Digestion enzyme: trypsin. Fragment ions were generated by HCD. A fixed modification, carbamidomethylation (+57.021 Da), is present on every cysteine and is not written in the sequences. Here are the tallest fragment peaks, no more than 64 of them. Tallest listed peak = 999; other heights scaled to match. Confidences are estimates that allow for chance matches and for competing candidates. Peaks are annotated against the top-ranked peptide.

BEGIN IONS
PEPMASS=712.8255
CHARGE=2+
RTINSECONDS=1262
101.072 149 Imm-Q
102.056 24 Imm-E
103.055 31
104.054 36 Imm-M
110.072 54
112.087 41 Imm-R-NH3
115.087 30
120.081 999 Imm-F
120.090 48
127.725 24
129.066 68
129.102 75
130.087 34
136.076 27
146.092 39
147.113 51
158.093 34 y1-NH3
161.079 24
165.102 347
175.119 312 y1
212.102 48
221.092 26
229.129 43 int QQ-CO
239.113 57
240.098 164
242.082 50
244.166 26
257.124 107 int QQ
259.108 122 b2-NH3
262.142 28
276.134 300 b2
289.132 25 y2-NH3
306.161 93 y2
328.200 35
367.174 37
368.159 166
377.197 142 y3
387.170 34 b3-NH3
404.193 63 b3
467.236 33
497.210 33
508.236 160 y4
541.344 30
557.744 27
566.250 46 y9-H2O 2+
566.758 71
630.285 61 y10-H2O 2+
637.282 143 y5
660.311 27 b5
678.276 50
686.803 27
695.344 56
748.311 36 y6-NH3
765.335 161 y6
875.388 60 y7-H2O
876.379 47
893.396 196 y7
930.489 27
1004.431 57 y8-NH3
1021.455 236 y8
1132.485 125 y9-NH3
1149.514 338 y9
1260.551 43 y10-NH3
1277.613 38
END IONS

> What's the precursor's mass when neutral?
1423.636 Da, which is the difference m/z − 1.00728 multiplied by 2.

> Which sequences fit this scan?
FQQQQQEMAMR (almost certain)

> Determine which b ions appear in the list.
b2, b3 and b5.